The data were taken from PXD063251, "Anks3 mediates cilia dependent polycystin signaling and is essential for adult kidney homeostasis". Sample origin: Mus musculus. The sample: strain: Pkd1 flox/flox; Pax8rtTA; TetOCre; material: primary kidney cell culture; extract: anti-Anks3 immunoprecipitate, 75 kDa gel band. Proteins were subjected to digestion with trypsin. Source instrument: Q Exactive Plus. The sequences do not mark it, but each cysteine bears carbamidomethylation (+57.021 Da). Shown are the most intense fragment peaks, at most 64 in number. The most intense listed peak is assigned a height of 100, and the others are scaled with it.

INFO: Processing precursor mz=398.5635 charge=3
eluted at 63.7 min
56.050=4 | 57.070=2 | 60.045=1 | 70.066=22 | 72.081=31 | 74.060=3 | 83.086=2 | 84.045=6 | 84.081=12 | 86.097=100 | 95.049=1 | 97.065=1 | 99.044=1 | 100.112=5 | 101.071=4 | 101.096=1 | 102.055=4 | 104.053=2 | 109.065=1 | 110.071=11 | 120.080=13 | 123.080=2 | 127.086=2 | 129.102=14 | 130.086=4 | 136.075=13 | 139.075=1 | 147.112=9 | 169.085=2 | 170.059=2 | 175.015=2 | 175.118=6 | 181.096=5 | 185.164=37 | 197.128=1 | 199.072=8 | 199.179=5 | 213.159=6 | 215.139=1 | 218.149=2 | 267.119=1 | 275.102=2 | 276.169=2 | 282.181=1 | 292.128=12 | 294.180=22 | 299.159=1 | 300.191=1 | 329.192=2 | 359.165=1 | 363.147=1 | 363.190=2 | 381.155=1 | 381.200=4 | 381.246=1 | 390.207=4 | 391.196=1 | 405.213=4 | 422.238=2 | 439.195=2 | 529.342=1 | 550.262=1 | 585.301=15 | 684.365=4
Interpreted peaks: 147.112 [y1+], 74.060 [y1++], 294.180 [y2+], 197.128 [y3++], 282.181 [y5++], 129.102 [y1-H2O+], 130.086 [y1-NH3+], 276.169 [y2-H2O+], 185.164 [internal VI-CO], 213.159 [internal VI], 72.081 [Imm-V], 84.081 [Imm-K-NH3], 86.097 [Imm-L/I], 104.053 [Imm-M], 120.080 [Imm-F]
Possible sequences:
1. TMWVIGLVFK: 90%
Formula: C59H92N12O12S
Calculated monoisotopic mass: 1192.6678 Da
Precursor mass error: +0.7 ppm
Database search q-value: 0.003
Protein: Poly(A) polymerase alpha (Papola, Q61183)
Residues: 435-444
Precursor neutral mass: 1192.669 Da
Order taken from the database: T1-I5, G6-L7